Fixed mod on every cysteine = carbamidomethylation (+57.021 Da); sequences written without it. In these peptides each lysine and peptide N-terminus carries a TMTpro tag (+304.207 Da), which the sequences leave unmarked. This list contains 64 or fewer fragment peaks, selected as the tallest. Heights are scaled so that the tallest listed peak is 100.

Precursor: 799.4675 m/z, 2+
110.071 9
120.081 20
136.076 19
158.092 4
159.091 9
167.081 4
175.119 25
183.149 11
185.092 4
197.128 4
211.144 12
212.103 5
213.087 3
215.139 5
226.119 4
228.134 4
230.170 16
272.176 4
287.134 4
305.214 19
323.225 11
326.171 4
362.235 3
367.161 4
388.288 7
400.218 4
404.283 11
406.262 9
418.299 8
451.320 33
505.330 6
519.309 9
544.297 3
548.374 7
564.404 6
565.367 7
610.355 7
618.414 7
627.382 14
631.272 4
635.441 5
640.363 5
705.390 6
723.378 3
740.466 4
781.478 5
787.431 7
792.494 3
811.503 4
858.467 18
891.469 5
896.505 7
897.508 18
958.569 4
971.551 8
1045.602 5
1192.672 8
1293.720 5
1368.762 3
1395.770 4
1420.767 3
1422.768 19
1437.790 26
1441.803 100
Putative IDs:
1. TFSFAIPLIER | near certain, 99%
Calculated mass: 1596.9200 Da | Mass error: +0.3 ppm | Cleavages seen: 7 of 10 | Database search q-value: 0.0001 | Protein: ATP-dependent RNA helicase DDX50 (Ddx50, Q99MJ9) | Location: 185-195 | Species: Mus musculus | Order taken from the database: P7-E10
Labelled peaks:
ion	m/z
imm(F)	120.081
y1-NH3+	158.092
y1+	175.119
y2-NH3+	287.134
cleaved tag	305.214
y3-NH3+	400.218
b1+	406.262
y5-NH3+	610.355
y5+	627.382
b3+	640.363
y6+	740.466
b4+	787.431
y7+	811.503
b5+	858.467
y8+	958.569
b6+	971.551
y9+	1045.602
y10+	1192.672

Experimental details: Source species: Mus musculus. Experimental condition: material: chondrocytes; extract: total protein (unenriched); fraction: 07. The proteins underwent trypsin digestion. The instrument used was Orbitrap Fusion Lumos.